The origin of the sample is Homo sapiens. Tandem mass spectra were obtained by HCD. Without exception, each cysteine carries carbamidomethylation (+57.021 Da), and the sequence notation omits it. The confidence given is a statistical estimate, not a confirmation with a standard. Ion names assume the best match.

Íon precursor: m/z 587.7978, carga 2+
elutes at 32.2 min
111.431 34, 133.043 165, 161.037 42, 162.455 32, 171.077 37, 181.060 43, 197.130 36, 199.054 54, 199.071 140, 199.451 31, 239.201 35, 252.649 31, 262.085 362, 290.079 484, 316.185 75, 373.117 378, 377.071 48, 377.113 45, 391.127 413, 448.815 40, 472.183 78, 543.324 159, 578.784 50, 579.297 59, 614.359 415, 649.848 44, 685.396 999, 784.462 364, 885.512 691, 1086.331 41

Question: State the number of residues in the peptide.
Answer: A total of 11 residues.

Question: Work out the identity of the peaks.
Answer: 133.043 a1, 197.130 PV internal, 262.085 a2, 290.079 b2, 316.185 y3, 373.117 b3-H2O, 391.127 b3, 472.183 b4-H2O, 543.324 y5, 614.359 y6, 685.396 y7, 784.462 y8, 885.512 y9

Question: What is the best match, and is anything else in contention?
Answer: CETVAAARPVT (confident)